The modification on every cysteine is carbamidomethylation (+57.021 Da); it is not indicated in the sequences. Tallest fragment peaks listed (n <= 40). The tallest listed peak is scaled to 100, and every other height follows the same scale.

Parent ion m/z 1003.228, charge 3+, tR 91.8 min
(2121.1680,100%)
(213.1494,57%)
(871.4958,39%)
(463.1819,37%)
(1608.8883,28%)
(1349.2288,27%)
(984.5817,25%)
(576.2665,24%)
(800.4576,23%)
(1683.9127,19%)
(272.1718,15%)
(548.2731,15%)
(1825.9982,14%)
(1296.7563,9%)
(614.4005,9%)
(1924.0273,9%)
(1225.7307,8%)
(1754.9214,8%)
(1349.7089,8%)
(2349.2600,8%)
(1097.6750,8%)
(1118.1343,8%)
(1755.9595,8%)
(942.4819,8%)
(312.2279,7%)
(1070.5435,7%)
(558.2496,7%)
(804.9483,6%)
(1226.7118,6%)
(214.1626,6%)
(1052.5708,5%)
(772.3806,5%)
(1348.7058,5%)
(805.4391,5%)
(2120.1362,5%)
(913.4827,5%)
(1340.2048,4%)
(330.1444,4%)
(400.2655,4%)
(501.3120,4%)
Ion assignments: 272.17 [y2 +PR], 400.27 [y3 +K], 501.31 [y4 +T], 614.40 [y5 +L], 800.46 [y7 +GE], 871.50 [y8 +A], 984.58 [y9 +I], 1097.68 [y10 +L], 1225.73 [y11 +Q], 1296.76 [y12 +A], 1683.91 [y15 +GW(ox)Q], 1754.92 [y16 +A], 1826.00 [y17 +A], 913.48 [y17²⁺], 2121.17 [y20 +PVV], 2349.26 [y22 +DL], 1348.71 [y25²⁺ +PSY], 312.23 [b3 +VLV], 1608.89 [y14-H2O], 804.95 [y14-H2O²⁺], 805.44 [y14-NH3²⁺], 1052.57 [y20-NH3²⁺], 1340.20 [y25-NH3²⁺], 2120.14 [b20-NH3], 463.18 [internal PSYD], 576.27 [internal PSYDL]
Suggested sequence: VLVPSYDLPVVAAGW(ox)QAQLIAGELTKPR
Posterior probability: 0.70
Not ruled out: none close

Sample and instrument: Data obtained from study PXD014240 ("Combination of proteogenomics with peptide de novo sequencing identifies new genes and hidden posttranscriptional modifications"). Origin (species): Sordaria macrospora. Sample conditions: strain: R19027 (wild type); genotype: wild type; genome: PRJNA391581; material: mycelium; time: 7 days; medium: BMM liquid medium; method: trypsin digestion, pH 8. The protease used was trypsin.